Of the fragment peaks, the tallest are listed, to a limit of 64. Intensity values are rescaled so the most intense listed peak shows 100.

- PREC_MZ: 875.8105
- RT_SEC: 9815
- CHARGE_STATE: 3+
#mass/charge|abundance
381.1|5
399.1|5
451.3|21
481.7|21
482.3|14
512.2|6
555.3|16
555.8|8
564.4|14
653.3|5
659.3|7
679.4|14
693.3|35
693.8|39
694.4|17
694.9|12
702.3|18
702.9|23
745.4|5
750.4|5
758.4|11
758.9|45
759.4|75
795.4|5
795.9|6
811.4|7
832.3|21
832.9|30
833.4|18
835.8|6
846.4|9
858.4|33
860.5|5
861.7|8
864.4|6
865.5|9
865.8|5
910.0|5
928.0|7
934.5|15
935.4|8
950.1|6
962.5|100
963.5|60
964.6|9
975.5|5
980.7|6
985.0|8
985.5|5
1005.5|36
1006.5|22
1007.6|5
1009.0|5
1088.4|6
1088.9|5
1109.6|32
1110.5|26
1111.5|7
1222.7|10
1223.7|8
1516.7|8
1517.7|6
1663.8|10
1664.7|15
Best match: (+304.21)-WNSLEAPDSVLFPWDLK(+304.21) (almost certain)
Mods: a TMTpro tag on the N-terminus and a TMTpro tag on K17 | Elemental formula: C112[13C]14H187N23[15N]4O33 | Error: -1.5 ppm | Bond coverage: 9 of 16 | Source protein: Iron-responsive element-binding protein 2 (IREB2, P48200) | Taxon: Homo sapiens | Measured neutral mass: 2624.410 Da | Order not shown by the fragments: W1-E5, P7-V10
Fragment annotation:
ion	m/z
y1	451.3
y5 2+	481.7
y6 2+	555.3
y2	564.4
y3	679.4
b10-H2O 2+	693.8
b10 2+	702.3
b11 2+	758.9
y11 2+	811.4
b12 2+	832.9
y12 2+	846.4
y4	865.5
b5	934.5
b5 iso1	935.4
y5	962.5
y5 iso1	963.5
b6	1005.5
b6 iso1	1006.5
y6	1109.6
y6 iso1	1110.5
y7	1222.7
y7 iso1	1223.7
b11	1516.7
b11 iso1	1517.7
b12	1663.8

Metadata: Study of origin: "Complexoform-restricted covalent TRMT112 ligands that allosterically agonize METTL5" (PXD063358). Organism of origin: Homo sapiens. Peptides were produced with trypsin as the protease. Fragmentation used: CID. Fragment masses are of low resolution, good to about 0.5 m/z.